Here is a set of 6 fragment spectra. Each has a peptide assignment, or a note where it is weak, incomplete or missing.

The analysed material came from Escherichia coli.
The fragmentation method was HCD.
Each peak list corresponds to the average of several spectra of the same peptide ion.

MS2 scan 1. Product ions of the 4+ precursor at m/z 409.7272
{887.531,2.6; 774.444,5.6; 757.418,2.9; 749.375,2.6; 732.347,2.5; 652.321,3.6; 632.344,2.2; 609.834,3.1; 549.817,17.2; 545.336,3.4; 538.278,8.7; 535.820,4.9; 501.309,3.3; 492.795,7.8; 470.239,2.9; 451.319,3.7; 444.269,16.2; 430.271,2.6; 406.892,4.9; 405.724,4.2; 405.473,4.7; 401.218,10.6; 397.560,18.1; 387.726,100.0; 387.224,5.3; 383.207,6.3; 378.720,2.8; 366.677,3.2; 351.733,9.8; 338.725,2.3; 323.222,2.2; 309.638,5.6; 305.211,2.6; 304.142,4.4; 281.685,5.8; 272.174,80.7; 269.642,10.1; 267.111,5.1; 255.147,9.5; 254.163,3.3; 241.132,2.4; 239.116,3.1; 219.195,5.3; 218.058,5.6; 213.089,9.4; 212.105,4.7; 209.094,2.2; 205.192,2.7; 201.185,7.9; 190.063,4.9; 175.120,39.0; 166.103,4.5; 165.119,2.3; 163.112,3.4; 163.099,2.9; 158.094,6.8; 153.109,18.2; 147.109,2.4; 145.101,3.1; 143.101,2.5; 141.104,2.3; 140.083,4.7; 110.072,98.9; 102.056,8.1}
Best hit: (itraq8)-TRPDLPNHEPR - 99%
Molecular formula: C63[13C]7H114N23[15N]O21 | Calculated mass: 1634.8796 Da | Intensity explained: 77% | Backbone bonds with an ion: 8 of 10
Interpreted peaks:
{887.531,2.6 "b5"; 774.444,5.6 "b4"; 757.418,2.9 "b4-NH3"; 749.375,2.6 "y6"; 732.347,2.5 "y6-NH3"; 652.321,3.6 "y5"; 632.344,2.2 "?"; 609.834,3.1 "b8-NH3²⁺"; 549.817,17.2 "b7²⁺"; 545.336,3.4 "b2-NH3"; 538.278,8.7 "y4"; 535.820,4.9 "?"; 501.309,3.3 "?"; 492.795,7.8 "b6²⁺"; 470.239,2.9 "?"; 451.319,3.7 "?"; 444.269,16.2 "b5²⁺"; 430.271,2.6 "?"; 406.892,4.9 "?"; 405.724,4.2 "parent-NH3⁴⁺ M+1"; 405.473,4.7 "parent-NH3⁴⁺"; 401.218,10.6 "y3"; 397.560,18.1 "?"; 387.726,100.0 "b4²⁺"; 387.224,5.3 "?"; 383.207,6.3 "y3-H2O"; 378.720,2.8 "b4-H2O²⁺"; 366.677,3.2 "y6-NH3²⁺"; 351.733,9.8 "?"; 338.725,2.3 "?"; 323.222,2.2 "?"; 309.638,5.6 "?"; 305.211,2.6 "tag ion"; 304.142,4.4 "?"; 281.685,5.8 "b2²⁺"; 272.174,80.7 "y2"; 269.642,10.1 "y4²⁺"; 267.111,5.1 "int(HE)"; 255.147,9.5 "y2-NH3"; 254.163,3.3 "y2-H2O"; 241.132,2.4 "?"; 239.116,3.1 "int(HE-CO)"; 219.195,5.3 "?"; 218.058,5.6 "?"; 213.089,9.4 "int(PD)"; 212.105,4.7 "int(PN)"; 209.094,2.2 "?"; 205.192,2.7 "?"; 201.185,7.9 "?"; 190.063,4.9 "?"; 175.120,39.0 "y1"; 166.103,4.5 "?"; 165.119,2.3 "?"; 163.112,3.4 "?"; 163.099,2.9 "?"; 158.094,6.8 "y1-NH3"; 153.109,18.2 "?"; 147.109,2.4 "?"; 145.101,3.1 "?"; 143.101,2.5 "?"; 141.104,2.3 "?"; 140.083,4.7 "?"; 110.072,98.9 "imm(H)"; 102.056,8.1 "imm(E)"}

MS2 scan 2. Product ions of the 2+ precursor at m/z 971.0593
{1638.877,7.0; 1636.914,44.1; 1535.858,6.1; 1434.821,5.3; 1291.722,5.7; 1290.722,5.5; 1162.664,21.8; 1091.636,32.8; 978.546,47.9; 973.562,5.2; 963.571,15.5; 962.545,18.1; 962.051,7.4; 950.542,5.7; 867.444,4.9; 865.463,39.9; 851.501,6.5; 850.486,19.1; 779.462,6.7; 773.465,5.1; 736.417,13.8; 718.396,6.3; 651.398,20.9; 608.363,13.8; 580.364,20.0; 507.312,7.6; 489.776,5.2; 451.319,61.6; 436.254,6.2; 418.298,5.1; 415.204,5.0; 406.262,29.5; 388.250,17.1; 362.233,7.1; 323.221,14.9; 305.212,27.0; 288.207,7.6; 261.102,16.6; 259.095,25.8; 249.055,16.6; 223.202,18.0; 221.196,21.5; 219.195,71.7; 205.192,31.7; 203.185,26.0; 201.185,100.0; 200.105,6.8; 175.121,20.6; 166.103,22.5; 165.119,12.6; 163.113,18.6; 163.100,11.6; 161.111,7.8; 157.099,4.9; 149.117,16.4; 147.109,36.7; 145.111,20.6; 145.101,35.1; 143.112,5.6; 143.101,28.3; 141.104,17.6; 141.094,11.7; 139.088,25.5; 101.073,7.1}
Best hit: (itraq8)-TTTQELLAQAEK(itraq8) - 99%
Molecular formula: C70[13C]14H145N21[15N]2O28 | Calculated mass: 1940.1040 Da | Intensity explained: 37% | Backbone bonds with an ion: 11 of 11 | Species: Escherichia coli
Interpreted peaks:
{1638.877,7.0 "?"; 1636.914,44.1 "?"; 1535.858,6.1 "y11"; 1434.821,5.3 "y10"; 1291.722,5.7 "b9 M+1"; 1290.722,5.5 "b9"; 1162.664,21.8 "b8"; 1091.636,32.8 "b7"; 978.546,47.9 "b6"; 973.562,5.2 "?"; 963.571,15.5 "y6"; 962.545,18.1 "parent-NH3²⁺"; 962.051,7.4 "parent-H2O²⁺"; 950.542,5.7 "a6"; 867.444,4.9 "?"; 865.463,39.9 "b5"; 851.501,6.5 "y5 M+1"; 850.486,19.1 "y5"; 779.462,6.7 "y4"; 773.465,5.1 "?"; 736.417,13.8 "b4"; 718.396,6.3 "b4-H2O"; 651.398,20.9 "y3"; 608.363,13.8 "b3"; 580.364,20.0 "y2"; 507.312,7.6 "b2"; 489.776,5.2 "?"; 451.319,61.6 "y1"; 436.254,6.2 "?"; 418.298,5.1 "?"; 415.204,5.0 "?"; 406.262,29.5 "b1"; 388.250,17.1 "?"; 362.233,7.1 "?"; 323.221,14.9 "?"; 305.212,27.0 "tag ion"; 288.207,7.6 "?"; 261.102,16.6 "?"; 259.095,25.8 "?"; 249.055,16.6 "?"; 223.202,18.0 "?"; 221.196,21.5 "?"; 219.195,71.7 "?"; 205.192,31.7 "?"; 203.185,26.0 "?"; 201.185,100.0 "?"; 200.105,6.8 "?"; 175.121,20.6 "?"; 166.103,22.5 "?"; 165.119,12.6 "?"; 163.113,18.6 "?"; 163.100,11.6 "?"; 161.111,7.8 "?"; 157.099,4.9 "?"; 149.117,16.4 "?"; 147.109,36.7 "?"; 145.111,20.6 "?"; 145.101,35.1 "?"; 143.112,5.6 "?"; 143.101,28.3 "?"; 141.104,17.6 "?"; 141.094,11.7 "?"; 139.088,25.5 "?"; 101.073,7.1 "imm(Q)"}

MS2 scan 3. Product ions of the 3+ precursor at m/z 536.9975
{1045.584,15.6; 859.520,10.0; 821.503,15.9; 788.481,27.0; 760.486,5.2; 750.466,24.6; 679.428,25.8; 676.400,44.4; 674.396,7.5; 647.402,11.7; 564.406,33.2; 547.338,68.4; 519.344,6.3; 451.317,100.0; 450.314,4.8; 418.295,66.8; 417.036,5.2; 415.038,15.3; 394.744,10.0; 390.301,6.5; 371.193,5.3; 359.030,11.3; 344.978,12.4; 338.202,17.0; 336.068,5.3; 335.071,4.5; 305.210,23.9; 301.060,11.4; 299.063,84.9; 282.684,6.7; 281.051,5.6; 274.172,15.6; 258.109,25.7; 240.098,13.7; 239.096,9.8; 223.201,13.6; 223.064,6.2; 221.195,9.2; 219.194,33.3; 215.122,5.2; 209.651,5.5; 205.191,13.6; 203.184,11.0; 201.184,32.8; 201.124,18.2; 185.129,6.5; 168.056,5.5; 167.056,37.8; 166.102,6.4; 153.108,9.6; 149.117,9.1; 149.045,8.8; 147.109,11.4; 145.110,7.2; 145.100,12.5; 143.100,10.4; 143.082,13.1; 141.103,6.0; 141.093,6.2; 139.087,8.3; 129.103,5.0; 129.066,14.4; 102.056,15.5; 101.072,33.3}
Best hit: (itraq8)-LEQIAADIK(itraq8) - 99%
Molecular formula: C58[13C]14H125N17[15N]2O21 | Calculated mass: 1607.9708 Da | Intensity explained: 46% | Backbone bonds with an ion: 7 of 8 | Species: Escherichia coli
Interpreted peaks:
{1045.584,15.6 "b7"; 859.520,10.0 "b5"; 821.503,15.9 "y5"; 788.481,27.0 "b4"; 760.486,5.2 "a4"; 750.466,24.6 "y4"; 679.428,25.8 "y3"; 676.400,44.4 "?"; 674.396,7.5 "?"; 647.402,11.7 "a3"; 564.406,33.2 "y2"; 547.338,68.4 "b2"; 519.344,6.3 "a2"; 451.317,100.0 "y1"; 450.314,4.8 "?"; 418.295,66.8 "b1"; 417.036,5.2 "?"; 415.038,15.3 "?"; 394.744,10.0 "?"; 390.301,6.5 "a1"; 371.193,5.3 "int(EQI)"; 359.030,11.3 "?"; 344.978,12.4 "?"; 338.202,17.0 "?"; 336.068,5.3 "?"; 335.071,4.5 "?"; 305.210,23.9 "tag ion"; 301.060,11.4 "?"; 299.063,84.9 "?"; 282.684,6.7 "?"; 281.051,5.6 "?"; 274.172,15.6 "?"; 258.109,25.7 "int(AAD)"; 240.098,13.7 "?"; 239.096,9.8 "?"; 223.201,13.6 "?"; 223.064,6.2 "?"; 221.195,9.2 "?"; 219.194,33.3 "?"; 215.122,5.2 "?"; 209.651,5.5 "?"; 205.191,13.6 "?"; 203.184,11.0 "?"; 201.184,32.8 "?"; 201.124,18.2 "?"; 185.129,6.5 "?"; 168.056,5.5 "?"; 167.056,37.8 "?"; 166.102,6.4 "?"; 153.108,9.6 "?"; 149.117,9.1 "?"; 149.045,8.8 "?"; 147.109,11.4 "?"; 145.110,7.2 "?"; 145.100,12.5 "?"; 143.100,10.4 "?"; 143.082,13.1 "?"; 141.103,6.0 "?"; 141.093,6.2 "?"; 139.087,8.3 "?"; 129.103,5.0 "?"; 129.066,14.4 "?"; 102.056,15.5 "imm(E)"; 101.072,33.3 "imm(Q)"}

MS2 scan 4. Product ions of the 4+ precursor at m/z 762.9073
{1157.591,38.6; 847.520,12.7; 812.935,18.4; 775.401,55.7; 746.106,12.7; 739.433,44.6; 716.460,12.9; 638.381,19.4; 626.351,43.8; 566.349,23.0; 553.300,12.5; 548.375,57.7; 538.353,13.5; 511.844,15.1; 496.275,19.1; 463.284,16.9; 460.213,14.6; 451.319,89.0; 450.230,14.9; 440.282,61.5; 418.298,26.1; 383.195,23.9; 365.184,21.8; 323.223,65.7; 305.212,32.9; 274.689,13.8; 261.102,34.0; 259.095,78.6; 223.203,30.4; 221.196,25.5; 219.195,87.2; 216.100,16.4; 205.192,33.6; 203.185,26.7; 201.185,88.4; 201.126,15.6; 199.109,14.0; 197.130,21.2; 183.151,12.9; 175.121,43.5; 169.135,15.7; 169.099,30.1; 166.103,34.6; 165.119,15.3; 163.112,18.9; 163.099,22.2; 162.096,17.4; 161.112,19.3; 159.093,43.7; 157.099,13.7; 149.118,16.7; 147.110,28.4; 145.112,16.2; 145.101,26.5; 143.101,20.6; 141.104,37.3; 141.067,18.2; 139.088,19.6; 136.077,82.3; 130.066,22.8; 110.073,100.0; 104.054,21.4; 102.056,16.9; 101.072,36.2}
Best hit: (itraq8)-SAYLISQADFVGC(cam)HQLQFIDK(itraq8) - 90%
Molecular formula: C124[13C]14H214N34[15N]2O39S | Calculated mass: 3047.6000 Da | Intensity explained: 26% | Backbone bonds with an ion: 6 of 20 | Species: Escherichia coli
Interpreted peaks:
{1157.591,38.6 "?"; 847.520,12.7 "?"; 812.935,18.4 "?"; 775.401,55.7 "y10²⁺"; 746.106,12.7 "?"; 739.433,44.6 "b4"; 716.460,12.9 "?"; 638.381,19.4 "?"; 626.351,43.8 "b3"; 566.349,23.0 "y2"; 553.300,12.5 "?"; 548.375,57.7 "?"; 538.353,13.5 "?"; 511.844,15.1 "?"; 496.275,19.1 "?"; 463.284,16.9 "b2"; 460.213,14.6 "?"; 451.319,89.0 "y1"; 450.230,14.9 "?"; 440.282,61.5 "?"; 418.298,26.1 "?"; 383.195,23.9 "?"; 365.184,21.8 "?"; 323.223,65.7 "?"; 305.212,32.9 "tag ion"; 274.689,13.8 "?"; 261.102,34.0 "?"; 259.095,78.6 "?"; 223.203,30.4 "?"; 221.196,25.5 "?"; 219.195,87.2 "?"; 216.100,16.4 "?"; 205.192,33.6 "?"; 203.185,26.7 "?"; 201.185,88.4 "?"; 201.126,15.6 "?"; 199.109,14.0 "?"; 197.130,21.2 "?"; 183.151,12.9 "?"; 175.121,43.5 "?"; 169.135,15.7 "?"; 169.099,30.1 "?"; 166.103,34.6 "?"; 165.119,15.3 "?"; 163.112,18.9 "?"; 163.099,22.2 "?"; 162.096,17.4 "?"; 161.112,19.3 "?"; 159.093,43.7 "?"; 157.099,13.7 "?"; 149.118,16.7 "?"; 147.110,28.4 "?"; 145.112,16.2 "?"; 145.101,26.5 "?"; 143.101,20.6 "?"; 141.104,37.3 "?"; 141.067,18.2 "?"; 139.088,19.6 "?"; 136.077,82.3 "imm(Y)"; 130.066,22.8 "?"; 110.073,100.0 "imm(H)"; 104.054,21.4 "?"; 102.056,16.9 "?"; 101.072,36.2 "imm(Q)"}

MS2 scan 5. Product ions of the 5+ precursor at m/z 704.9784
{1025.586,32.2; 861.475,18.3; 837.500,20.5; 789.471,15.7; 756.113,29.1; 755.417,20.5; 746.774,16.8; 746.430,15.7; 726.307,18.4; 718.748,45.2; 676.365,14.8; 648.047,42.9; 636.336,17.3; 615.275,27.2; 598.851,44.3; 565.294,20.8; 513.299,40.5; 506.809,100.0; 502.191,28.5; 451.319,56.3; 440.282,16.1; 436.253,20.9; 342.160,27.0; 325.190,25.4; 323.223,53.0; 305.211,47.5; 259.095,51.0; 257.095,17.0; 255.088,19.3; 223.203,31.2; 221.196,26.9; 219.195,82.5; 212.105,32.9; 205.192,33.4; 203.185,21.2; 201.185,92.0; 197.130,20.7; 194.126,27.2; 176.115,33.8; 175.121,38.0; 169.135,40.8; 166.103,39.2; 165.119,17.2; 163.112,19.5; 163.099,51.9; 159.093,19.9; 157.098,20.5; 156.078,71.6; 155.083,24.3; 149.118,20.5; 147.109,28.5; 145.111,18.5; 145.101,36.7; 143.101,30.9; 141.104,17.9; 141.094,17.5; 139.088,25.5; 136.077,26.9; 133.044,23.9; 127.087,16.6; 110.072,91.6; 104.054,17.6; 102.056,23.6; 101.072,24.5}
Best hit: (itraq8)-MEAAGK(itraq8)PTDK(itraq8)PNLVC(cam)GPVQIC(cam)WH - 99%
Molecular formula: C134[13C]21H250N41[15N]3O42S3 | Calculated mass: 3519.8557 Da | Intensity explained: 33% | Backbone bonds with an ion: 12 of 22
Interpreted peaks:
{1025.586,32.2 "?"; 861.475,18.3 "b16³⁺"; 837.500,20.5 "?"; 789.471,15.7 "?"; 756.113,29.1 "b13³⁺"; 755.417,20.5 "b9²⁺"; 746.774,16.8 "?"; 746.430,15.7 "int(K(itraq8)PTD)"; 726.307,18.4 "y5-NH3"; 718.748,45.2 "?"; 676.365,14.8 "?"; 648.047,42.9 "b10³⁺"; 636.336,17.3 "b3"; 615.275,27.2 "y4"; 598.851,44.3 "b6²⁺"; 565.294,20.8 "b2"; 513.299,40.5 "?"; 506.809,100.0 "?"; 502.191,28.5 "y3"; 451.319,56.3 "?"; 440.282,16.1 "?"; 436.253,20.9 "b1"; 342.160,27.0 "y2"; 325.190,25.4 "int(PNL)"; 323.223,53.0 "?"; 305.211,47.5 "tag ion"; 259.095,51.0 "?"; 257.095,17.0 "?"; 255.088,19.3 "?"; 223.203,31.2 "?"; 221.196,26.9 "?"; 219.195,82.5 "?"; 212.105,32.9 "?"; 205.192,33.4 "?"; 203.185,21.2 "?"; 201.185,92.0 "?"; 197.130,20.7 "?"; 194.126,27.2 "?"; 176.115,33.8 "?"; 175.121,38.0 "?"; 169.135,40.8 "?"; 166.103,39.2 "?"; 165.119,17.2 "?"; 163.112,19.5 "?"; 163.099,51.9 "?"; 159.093,19.9 "imm(W)"; 157.098,20.5 "?"; 156.078,71.6 "y1"; 155.083,24.3 "?"; 149.118,20.5 "?"; 147.109,28.5 "?"; 145.111,18.5 "?"; 145.101,36.7 "?"; 143.101,30.9 "?"; 141.104,17.9 "?"; 141.094,17.5 "?"; 139.088,25.5 "?"; 136.077,26.9 "?"; 133.044,23.9 "imm(C(cam))"; 127.087,16.6 "?"; 110.072,91.6 "imm(H)"; 104.054,17.6 "imm(M)"; 102.056,23.6 "imm(E)"; 101.072,24.5 "imm(Q)"}

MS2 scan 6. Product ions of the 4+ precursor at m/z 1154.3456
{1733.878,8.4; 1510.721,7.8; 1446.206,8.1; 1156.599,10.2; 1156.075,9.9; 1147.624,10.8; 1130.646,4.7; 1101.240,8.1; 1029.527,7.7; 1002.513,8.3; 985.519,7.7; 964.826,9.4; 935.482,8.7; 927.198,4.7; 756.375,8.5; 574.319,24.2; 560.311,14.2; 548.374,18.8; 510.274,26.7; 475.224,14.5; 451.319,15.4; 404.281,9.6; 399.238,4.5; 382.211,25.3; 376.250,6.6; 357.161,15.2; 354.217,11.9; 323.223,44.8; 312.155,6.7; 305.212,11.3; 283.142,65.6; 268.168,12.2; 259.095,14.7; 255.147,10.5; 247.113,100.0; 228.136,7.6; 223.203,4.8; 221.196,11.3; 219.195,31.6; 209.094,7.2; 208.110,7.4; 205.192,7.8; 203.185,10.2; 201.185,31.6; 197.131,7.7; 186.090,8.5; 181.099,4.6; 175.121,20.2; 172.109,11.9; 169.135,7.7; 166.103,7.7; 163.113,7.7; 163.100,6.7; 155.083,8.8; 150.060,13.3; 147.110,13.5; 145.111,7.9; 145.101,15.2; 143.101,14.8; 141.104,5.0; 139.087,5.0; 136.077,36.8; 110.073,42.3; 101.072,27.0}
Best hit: (itraq8)-Q(pyro)TVYIASPESQQIHVWNLNHEGALTLTQVVDVPGQVQPM - 60%
Interpreted peaks:
{1733.878,8.4 "?"; 1510.721,7.8 "?"; 1446.206,8.1 "?"; 1156.599,10.2 "y31³⁺"; 1156.075,9.9 "?"; 1147.624,10.8 "b8"; 1130.646,4.7 "?"; 1101.240,8.1 "?"; 1029.527,7.7 "?"; 1002.513,8.3 "?"; 985.519,7.7 "?"; 964.826,9.4 "?"; 935.482,8.7 "b14²⁺"; 927.198,4.7 "?"; 756.375,8.5 "y7"; 574.319,24.2 "?"; 560.311,14.2 "?"; 548.374,18.8 "?"; 510.274,26.7 "int(PGQVQ)"; 475.224,14.5 "?"; 451.319,15.4 "?"; 404.281,9.6 "?"; 399.238,4.5 "?"; 382.211,25.3 "int(VPGQ)"; 376.250,6.6 "?"; 357.161,15.2 "y3-H2O"; 354.217,11.9 "?"; 323.223,44.8 "?"; 312.155,6.7 "int(DVP)"; 305.212,11.3 "tag ion"; 283.142,65.6 "int(PGQ)"; 268.168,12.2 "?"; 259.095,14.7 "?"; 255.147,10.5 "?"; 247.113,100.0 "y2"; 228.136,7.6 "?"; 223.203,4.8 "?"; 221.196,11.3 "?"; 219.195,31.6 "?"; 209.094,7.2 "?"; 208.110,7.4 "?"; 205.192,7.8 "?"; 203.185,10.2 "?"; 201.185,31.6 "?"; 197.131,7.7 "?"; 186.090,8.5 "?"; 181.099,4.6 "?"; 175.121,20.2 "?"; 172.109,11.9 "?"; 169.135,7.7 "?"; 166.103,7.7 "?"; 163.113,7.7 "?"; 163.100,6.7 "?"; 155.083,8.8 "?"; 150.060,13.3 "y1"; 147.110,13.5 "?"; 145.111,7.9 "?"; 145.101,15.2 "?"; 143.101,14.8 "?"; 141.104,5.0 "?"; 139.087,5.0 "?"; 136.077,36.8 "imm(Y)"; 110.073,42.3 "imm(H)"; 101.072,27.0 "imm(Q)"}